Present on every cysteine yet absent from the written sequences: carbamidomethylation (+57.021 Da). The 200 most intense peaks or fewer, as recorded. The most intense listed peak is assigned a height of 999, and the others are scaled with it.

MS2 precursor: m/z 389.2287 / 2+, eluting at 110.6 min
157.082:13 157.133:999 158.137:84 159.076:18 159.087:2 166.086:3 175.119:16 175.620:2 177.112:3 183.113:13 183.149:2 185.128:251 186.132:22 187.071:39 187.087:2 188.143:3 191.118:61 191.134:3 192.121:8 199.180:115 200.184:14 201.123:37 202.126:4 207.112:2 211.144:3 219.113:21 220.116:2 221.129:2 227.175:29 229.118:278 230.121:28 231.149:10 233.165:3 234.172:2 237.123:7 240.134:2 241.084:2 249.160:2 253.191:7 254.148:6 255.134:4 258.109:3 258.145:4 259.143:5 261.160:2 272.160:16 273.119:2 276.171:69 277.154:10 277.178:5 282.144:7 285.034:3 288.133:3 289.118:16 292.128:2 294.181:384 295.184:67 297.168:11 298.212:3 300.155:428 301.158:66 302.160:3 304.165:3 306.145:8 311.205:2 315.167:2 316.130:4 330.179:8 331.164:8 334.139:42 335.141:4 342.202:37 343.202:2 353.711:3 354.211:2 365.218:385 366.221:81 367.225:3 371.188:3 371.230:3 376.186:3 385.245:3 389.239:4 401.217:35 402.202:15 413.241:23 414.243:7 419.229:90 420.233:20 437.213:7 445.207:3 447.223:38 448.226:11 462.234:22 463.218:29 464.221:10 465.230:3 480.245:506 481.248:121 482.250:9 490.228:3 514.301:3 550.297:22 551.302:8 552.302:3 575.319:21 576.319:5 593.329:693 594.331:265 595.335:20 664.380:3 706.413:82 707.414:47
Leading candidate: ALIDAFK [99%]
Modified residues: none; Monoisotopic mass: 776.4432 Da; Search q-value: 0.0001; Organism: Pseudomonas aeruginosa; Stretches of unproven order: F6-K7
Peak identities: a2 157.133, a2 iso1 158.137, int(DA-CO) 159.076, b2 185.128, b2 iso1 186.132, int(DA) 187.071, int(AF-CO) 191.118, int(AF-CO) iso1 192.121, int(LI-CO) 199.180, int(LI-CO) iso1 200.184, int(ID-CO) 201.123, int(ID-CO) iso1 202.126, int(AF) 219.113, int(AF) iso1 220.116, int(LI) 227.175, int(ID) 229.118, int(ID) iso1 230.121, y2-H2O 276.171, y2-NH3 277.154, y2 294.181, y2 iso1 295.184, y5²⁺ 297.168, b3 298.212, int(IDA) 300.155, int(IDA) iso1 301.158, int(IDA) iso2 302.160, int(DAF) 334.139, int(DAF) iso1 335.141, int(LID) 342.202, int(LID) iso1 343.202, y6²⁺ 353.711, y6²⁺ iso1 354.211, y3 365.218, y3 iso1 366.221, y3 iso2 367.225, a4 385.245, b4 413.241, b4 iso1 414.243, int(IDAF) 447.223, int(IDAF) iso1 448.226, y4-H2O 462.234, y4-NH3 463.218, y4-NH3 iso1 464.221, y4 480.245, y4 iso1 481.248, y4 iso2 482.250, y5-H2O 575.319, y5-H2O iso1 576.319, y5 593.329, y5 iso1 594.331, y5 iso2 595.335, y6 706.413, y6 iso1 707.414

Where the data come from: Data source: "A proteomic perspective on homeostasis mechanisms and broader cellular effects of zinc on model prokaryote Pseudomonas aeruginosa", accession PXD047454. The sample derives from Pseudomonas aeruginosa PAO1. Cell pellets lysed in HEPES/SDS, benzonase, DTT/iodoacetamide, magnetic bead (SP3-like) clean-up, trypsin digestion; C18 nanoLC 240-min gradient on Q Exactive, DDA top10 and DIA 24 m/z windows. Sample details: material: cells; medium: M9 minimal medium; time: 16 h (mid-log phase). The peptides result from digestion with trypsin. Instrument = Q Exactive.